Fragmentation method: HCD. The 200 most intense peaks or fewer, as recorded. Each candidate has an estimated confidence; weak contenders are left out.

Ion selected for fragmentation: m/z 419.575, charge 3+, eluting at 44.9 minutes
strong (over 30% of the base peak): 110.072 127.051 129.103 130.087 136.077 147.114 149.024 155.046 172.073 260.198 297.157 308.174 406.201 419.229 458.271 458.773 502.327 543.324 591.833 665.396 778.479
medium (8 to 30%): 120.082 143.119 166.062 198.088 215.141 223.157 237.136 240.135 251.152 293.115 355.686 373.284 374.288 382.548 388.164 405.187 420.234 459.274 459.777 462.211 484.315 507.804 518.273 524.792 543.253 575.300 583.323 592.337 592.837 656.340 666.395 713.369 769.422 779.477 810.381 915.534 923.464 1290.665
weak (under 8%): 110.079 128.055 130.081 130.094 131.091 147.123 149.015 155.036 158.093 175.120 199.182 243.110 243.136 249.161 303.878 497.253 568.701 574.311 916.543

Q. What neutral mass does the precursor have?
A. Applying (m/z − 1.00728) × 3 yields 1255.703 Da.

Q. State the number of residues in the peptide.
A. Length: 11 residues.

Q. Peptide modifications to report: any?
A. No, none.

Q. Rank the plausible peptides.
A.
1) GNAVHLYELLK, probability 99%

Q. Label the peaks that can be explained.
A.
147.114 y1
260.198 y2
373.284 y3
502.327 y4
665.396 y5
778.479 y6
915.534 y7
458.271 y7 2+
507.804 y8 2+
543.324 y9 2+
172.073 b2
243.110 b3
129.103 y1-H2O
130.087 y1-NH3
484.315 y4-H2O
591.833 y10-NH3 2+
155.046 b2-NH3
462.211 b5-NH3
574.311 b6-H2O
575.300 b6-NH3
215.141 int EL-CO
223.157 int HL-CO
237.136 int VH
243.136 int EL
251.152 int HL
293.115 int YE
308.174 int AVH
406.201 int LYE
110.072 H immonium
136.077 Y immonium
131.091 y1-NH3 isotope
374.288 y3 isotope
458.773 y7 2+ isotope
459.274 y7 2+ 2nd isotope
459.777 y7 2+ 3rd isotope
592.337 y10-NH3 2+ isotope
592.837 y10-NH3 2+ 2nd isotope
666.395 y5 isotope
779.477 y6 isotope
916.543 y7 isotope

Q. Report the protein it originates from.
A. 5'-nucleotidase domain-containing protein 1 (NT5DC1, Q5TFE4), residues 288 to 298.